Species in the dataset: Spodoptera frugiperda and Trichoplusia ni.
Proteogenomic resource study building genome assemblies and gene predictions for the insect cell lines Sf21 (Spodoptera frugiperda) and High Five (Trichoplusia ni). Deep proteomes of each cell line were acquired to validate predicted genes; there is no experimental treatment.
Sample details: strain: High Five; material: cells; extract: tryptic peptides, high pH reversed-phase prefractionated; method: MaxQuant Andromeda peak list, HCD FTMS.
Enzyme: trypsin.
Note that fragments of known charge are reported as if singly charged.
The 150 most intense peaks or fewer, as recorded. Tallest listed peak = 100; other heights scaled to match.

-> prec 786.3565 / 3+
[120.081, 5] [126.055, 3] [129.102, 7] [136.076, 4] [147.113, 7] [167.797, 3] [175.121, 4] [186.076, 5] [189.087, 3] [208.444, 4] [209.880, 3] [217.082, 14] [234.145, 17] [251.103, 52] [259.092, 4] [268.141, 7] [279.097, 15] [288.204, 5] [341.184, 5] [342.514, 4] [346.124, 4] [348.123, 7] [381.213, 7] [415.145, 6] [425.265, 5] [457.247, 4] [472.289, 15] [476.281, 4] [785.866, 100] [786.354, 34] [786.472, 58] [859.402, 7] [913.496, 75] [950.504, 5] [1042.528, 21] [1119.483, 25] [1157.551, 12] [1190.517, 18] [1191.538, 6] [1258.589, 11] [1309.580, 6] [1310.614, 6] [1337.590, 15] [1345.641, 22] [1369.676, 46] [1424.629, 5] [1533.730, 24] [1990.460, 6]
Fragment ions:
136.076,immonium Y
175.121,y1
189.087,internal ST
217.082,internal SE
251.103,a2
259.092,internal EE
279.097,b2
288.204,y2
346.124,internal SEE
348.123,b3-H2O
425.265,y3
457.247,y7²⁺
786.354,prec³⁺
913.496,y7
1042.528,y8
1157.551,y9
1258.589,y10
1345.641,y11
1533.730,y13
Ranked matches:
  DYSEESISTSTDEPYEVHLR - strong
Mods: none | Calculated mass: 2356.0343 Da | Precursor error: +5.7 ppm | Intensity explained: 44% | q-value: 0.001 | Protein: Nesprin-1-like isoform X1 (LOC113497210, A0A7E5VVT2) | Measured neutral mass: 2356.048 Da | Order not fixed by the main ion series: D1-Y2, S3-I7, S8-T9, P14-V17